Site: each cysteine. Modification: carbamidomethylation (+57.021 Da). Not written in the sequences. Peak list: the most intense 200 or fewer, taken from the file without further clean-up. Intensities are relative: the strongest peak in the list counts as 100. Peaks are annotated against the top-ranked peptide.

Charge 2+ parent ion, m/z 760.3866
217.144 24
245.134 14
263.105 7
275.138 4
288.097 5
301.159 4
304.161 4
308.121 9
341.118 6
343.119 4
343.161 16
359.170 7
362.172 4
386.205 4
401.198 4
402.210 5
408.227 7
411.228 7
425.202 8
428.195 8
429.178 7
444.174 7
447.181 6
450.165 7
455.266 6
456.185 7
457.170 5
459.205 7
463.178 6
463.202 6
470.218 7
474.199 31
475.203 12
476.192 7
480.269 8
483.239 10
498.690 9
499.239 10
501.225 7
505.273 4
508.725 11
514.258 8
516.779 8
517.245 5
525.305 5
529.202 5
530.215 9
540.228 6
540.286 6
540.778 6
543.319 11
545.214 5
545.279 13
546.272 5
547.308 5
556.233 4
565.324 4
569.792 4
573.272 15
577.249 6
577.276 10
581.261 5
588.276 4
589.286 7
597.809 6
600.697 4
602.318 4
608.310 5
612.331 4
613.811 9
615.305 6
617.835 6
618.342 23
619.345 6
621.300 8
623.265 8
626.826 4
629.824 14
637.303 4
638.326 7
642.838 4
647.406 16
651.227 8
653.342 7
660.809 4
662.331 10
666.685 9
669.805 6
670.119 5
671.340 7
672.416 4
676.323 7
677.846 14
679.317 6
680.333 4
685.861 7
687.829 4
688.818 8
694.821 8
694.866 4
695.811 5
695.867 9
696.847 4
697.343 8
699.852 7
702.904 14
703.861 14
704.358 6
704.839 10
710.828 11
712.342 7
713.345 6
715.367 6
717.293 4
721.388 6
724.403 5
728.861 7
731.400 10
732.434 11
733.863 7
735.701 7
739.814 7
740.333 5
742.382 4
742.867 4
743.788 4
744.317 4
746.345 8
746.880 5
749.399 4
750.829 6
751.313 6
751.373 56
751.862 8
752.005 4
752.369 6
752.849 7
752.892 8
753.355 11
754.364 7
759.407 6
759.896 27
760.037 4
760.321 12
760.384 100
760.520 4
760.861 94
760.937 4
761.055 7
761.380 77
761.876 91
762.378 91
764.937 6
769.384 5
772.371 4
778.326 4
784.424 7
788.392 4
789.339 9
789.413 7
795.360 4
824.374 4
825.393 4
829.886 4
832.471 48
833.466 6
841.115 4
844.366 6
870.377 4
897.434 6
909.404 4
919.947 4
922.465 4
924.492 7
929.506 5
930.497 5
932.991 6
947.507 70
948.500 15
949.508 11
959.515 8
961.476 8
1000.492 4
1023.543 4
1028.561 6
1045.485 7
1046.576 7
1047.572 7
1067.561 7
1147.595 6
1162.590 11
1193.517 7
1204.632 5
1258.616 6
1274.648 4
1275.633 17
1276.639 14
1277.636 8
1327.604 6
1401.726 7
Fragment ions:
m/z 547.308: y5
m/z 618.342: y6 +A
m/z 832.471: y8 +TI
m/z 947.507: y9 +D
m/z 1046.576: y10 +V
m/z 1275.633: y12 +ND
m/z 638.326: y12^2+
m/z 694.866: y13^2+ +L
m/z 245.134: b2 +ML
m/z 359.170: b3 +N
m/z 474.199: b4 +D
m/z 573.272: b5 +V
m/z 789.339: b7 +DT
m/z 408.227: y8-17^2+
m/z 929.506: y9-18
m/z 1028.561: y10-18
m/z 1258.616: y12-17
m/z 629.824: y12-17^2+
m/z 685.861: y13-18^2+
m/z 456.185: b4-18
m/z 457.170: b4-17
m/z 556.233: b5-17
m/z 751.373: precursor-18^2+
m/z 751.862: precursor-17^2+
m/z 760.384: precursor^2+
m/z 343.161: int. LND
m/z 401.198: int. DTIA
m/z 475.203: b4 isotope
m/z 619.345: y6 isotope
m/z 752.369: precursor-17^2+ isotope
m/z 1047.572: y10 isotope
m/z 1276.639: y12 isotope
m/z 1277.636: y12 2nd isotope
Interpretation: MLNDVDTIADLTAK (99%)
Formula: C64H110N16O24S | Monoisotopic mass: 1518.7600 Da | Precursor mass error: -0.9 ppm | Matched intensity: 28% | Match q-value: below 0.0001 | Neutral mass: 1518.759 Da | Order not shown by the fragments: D10-K14

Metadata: Source species: Flavobacterium sp. F52. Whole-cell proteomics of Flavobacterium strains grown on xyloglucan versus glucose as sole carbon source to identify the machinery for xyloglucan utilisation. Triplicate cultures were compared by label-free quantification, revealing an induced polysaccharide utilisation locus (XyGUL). Sample conditions: strain: DSM2064 (UW101); material: whole cells; medium: minimal A medium with xyloglucan. Proteins were cut into peptides with trypsin. Mass spectrometer: Orbitrap Fusion.